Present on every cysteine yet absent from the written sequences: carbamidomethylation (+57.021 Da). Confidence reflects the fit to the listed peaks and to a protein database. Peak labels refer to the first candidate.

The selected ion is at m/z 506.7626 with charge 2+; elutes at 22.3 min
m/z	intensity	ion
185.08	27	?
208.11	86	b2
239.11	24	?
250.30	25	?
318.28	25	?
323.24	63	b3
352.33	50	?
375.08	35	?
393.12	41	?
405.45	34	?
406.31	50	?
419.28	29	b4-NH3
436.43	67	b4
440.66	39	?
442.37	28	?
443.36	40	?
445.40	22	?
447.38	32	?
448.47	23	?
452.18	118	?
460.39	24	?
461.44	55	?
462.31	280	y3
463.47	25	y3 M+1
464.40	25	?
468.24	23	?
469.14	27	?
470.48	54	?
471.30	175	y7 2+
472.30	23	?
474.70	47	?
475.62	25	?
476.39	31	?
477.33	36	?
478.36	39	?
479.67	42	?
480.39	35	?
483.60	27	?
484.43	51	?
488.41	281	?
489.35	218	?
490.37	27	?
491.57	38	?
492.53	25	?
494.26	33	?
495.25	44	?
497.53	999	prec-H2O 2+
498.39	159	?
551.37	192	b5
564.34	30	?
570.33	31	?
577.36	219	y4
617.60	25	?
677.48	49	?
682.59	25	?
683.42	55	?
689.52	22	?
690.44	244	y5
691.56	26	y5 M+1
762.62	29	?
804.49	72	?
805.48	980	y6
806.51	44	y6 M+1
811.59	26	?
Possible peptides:
#1 AK[+8.0142]DIDNYR[+10.0083] [99%]
PTMs: a heavy SILAC label on K2 and a heavy SILAC label on R8 | Elemental formula: C30[13C]12H67N7[15N]6O15 | Monoisotopic mass: 1011.5104 Da | Explained intensity: 59% | Bond coverage: 5 of 7 | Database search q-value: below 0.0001 | Protein: Poly(ribitol-phosphate) beta-N-acetylglucosaminyltransferase TarS (tarS, A0A0H3JPC6) | Taxon: Staphylococcus aureus | Order taken from the database: N6-R8

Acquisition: Sample from Staphylococcus aureus subsp. aureus str. Newman. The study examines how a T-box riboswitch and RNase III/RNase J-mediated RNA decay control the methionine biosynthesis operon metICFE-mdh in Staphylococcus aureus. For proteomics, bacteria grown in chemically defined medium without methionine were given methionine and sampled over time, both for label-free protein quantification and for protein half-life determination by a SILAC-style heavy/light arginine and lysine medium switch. Protease for the digest: trypsin. Ion dissociation was performed by CID. Expect fragment mass errors of up to 0.5 m/z.